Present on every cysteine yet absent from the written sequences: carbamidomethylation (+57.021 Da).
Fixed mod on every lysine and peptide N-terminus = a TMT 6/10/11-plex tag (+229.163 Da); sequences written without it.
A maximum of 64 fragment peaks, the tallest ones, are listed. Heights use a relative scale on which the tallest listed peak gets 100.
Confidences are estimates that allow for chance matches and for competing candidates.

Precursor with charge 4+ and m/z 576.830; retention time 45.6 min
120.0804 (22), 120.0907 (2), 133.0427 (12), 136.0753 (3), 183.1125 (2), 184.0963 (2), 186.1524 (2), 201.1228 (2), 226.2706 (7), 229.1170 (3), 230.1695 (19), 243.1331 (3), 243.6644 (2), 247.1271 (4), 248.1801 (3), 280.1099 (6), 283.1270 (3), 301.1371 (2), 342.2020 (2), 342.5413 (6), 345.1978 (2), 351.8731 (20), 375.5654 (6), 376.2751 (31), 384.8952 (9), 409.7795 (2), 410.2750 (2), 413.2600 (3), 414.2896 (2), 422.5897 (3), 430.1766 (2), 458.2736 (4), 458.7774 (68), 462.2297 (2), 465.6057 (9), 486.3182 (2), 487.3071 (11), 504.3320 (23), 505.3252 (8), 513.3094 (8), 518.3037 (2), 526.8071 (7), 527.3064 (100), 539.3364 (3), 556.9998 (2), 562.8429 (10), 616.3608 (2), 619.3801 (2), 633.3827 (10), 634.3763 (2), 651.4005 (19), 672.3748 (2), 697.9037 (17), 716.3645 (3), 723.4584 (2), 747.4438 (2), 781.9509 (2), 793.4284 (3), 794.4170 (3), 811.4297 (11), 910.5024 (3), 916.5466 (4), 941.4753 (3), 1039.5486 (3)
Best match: DKVDHVIEVCFQK
Probability: 99%
Elemental formula: C95[13C]12H173N22[15N]3O28S
Calculated monoisotopic mass: 2303.2916 Da
Explained intensity: 76%
Protein's organism: Homo sapiens
Precursor neutral mass: 2303.291 Da
Order taken from the database: K2-D4
Labelled peaks: 120.0804 imm F | 133.0427 imm C(cam) | 201.1228 int(EV-CO) | 229.1170 int(EV) | 230.1695 cleaved tag | 243.1331 int(IE) | 342.2020 int(VIE) | 345.1978 b1 | 351.8731 b5^3 | 376.2751 y1 | 384.8952 b6^3 | 422.5897 b7^3 | 458.7774 b4^2 | 465.6057 b8^3 | 487.3071 y2-NH3 | 504.3320 y2 | 518.3037 b5-H2O^2 | 527.3064 b5^2 | 633.3827 b7^2 | 634.3763 y3-NH3 | 651.4005 y3 | 697.9037 b8^2 | 747.4438 b9^2 | 811.4297 y4 | 910.5024 y5 | 916.5466 b4 | 1039.5486 y6

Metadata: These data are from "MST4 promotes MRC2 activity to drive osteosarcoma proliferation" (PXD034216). The sample was sourced from Homo sapiens. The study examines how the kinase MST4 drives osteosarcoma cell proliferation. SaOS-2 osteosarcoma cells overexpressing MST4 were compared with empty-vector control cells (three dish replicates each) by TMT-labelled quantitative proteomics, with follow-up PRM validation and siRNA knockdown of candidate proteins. Conditions of this sample: strain: SaOS-2; material: osteosarcoma cells; tmt mix: MST4 overexpression and empty vector control, three replicates each. The sample was digested using trypsin. Instrument: Orbitrap Fusion (fragmentation by HCD).